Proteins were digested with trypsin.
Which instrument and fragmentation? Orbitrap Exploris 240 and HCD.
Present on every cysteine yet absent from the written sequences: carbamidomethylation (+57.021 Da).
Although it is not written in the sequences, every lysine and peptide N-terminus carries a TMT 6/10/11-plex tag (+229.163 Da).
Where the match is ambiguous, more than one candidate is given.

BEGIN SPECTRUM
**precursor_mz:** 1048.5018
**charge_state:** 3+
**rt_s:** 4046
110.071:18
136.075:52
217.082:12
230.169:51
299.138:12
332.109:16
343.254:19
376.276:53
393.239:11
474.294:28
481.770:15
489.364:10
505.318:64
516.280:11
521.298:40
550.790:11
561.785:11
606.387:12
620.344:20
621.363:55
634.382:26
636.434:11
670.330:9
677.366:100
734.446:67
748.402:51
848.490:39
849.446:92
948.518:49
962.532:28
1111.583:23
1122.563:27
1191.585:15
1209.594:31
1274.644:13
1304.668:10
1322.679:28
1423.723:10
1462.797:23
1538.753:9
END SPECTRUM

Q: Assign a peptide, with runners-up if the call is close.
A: IMFINNCSLTDDSEYYVTAGDEK
ID confidence: 99%

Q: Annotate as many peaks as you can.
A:
m/z 677.366: y4
m/z 849.446: y6
m/z 734.446: b4
m/z 505.318: y2
m/z 621.363: b3
m/z 376.276: y1
m/z 136.075: immonium Y
m/z 748.402: y5
m/z 230.169: whole tag
m/z 948.518: y7
m/z 848.490: b5
m/z 1209.594: b8
m/z 1322.679: b9
m/z 962.532: b6
m/z 474.294: b2
m/z 1122.563: b7
m/z 1111.583: y8
m/z 620.344: y3
m/z 343.254: b1
m/z 332.109: int. TDD
m/z 1191.585: b8-H2O
m/z 1274.644: y9
m/z 217.082: int. TD
m/z 1304.668: b9-H2O
m/z 1423.723: b10
m/z 1538.753: b11

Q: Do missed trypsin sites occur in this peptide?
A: None present.

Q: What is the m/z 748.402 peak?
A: m/z 748.402: y5, the last 5 residues (AGDEK), charge 1+.

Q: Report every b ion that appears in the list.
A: b1, b2, b3, b4, b5, b6, b7, b8, b9, b10 and b11.